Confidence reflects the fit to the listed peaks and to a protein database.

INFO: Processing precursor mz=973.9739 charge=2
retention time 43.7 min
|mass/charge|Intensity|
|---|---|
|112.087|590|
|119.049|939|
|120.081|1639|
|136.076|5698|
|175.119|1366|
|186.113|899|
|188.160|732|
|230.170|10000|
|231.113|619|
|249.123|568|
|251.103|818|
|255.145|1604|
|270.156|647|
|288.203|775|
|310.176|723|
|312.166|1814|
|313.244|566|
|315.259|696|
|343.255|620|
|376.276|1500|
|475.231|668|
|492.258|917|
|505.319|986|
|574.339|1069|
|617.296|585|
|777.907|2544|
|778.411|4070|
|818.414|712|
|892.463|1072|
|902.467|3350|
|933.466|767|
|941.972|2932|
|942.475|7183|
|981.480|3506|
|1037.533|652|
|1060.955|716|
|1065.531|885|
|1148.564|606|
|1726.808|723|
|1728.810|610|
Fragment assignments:
y_1 +R	175.12
y_4 +YGP	492.26
b_1 +[TMT6plex]-I	343.26
b_5	902.47
b_6 +Y	1065.53
y_2-NH3	255.15
y_3-NH3	312.17
y_4-NH3	475.23
y_8-CH4SO	818.41
y_9-CH4SO	981.48
b_7-CH4SO	1148.56
a_1	315.26
a_6	1037.53
precursor-CH4SO^2+	941.97
immonium R-NH3	112.09
immonium Y	136.08
cleaved tag	230.17
Shortlist:
#1 [TMT6plex]-IDK[Succinyl]TDYM[Oxidation]VGSYGPR	40%
#2 none of these	60%
Neutral mass: 1945.933 Da

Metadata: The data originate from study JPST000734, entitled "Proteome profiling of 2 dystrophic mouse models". Species: Mus musculus. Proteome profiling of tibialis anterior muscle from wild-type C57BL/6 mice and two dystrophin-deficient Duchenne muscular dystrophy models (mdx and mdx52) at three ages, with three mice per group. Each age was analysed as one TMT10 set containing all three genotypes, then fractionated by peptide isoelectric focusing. Conditions of this sample: strain: C57BL/6 background; material: tibialis anterior muscle; health: mixed: healthy and Duchenne muscular dystrophy models; time: 80 weeks of age; multiplexed genotypes: wild type, mdx, mdx52 (3 mice each); fraction: IEF fraction 15. The peptides come from proteins digested with trypsin. These are HCD spectra acquired on Q Exactive.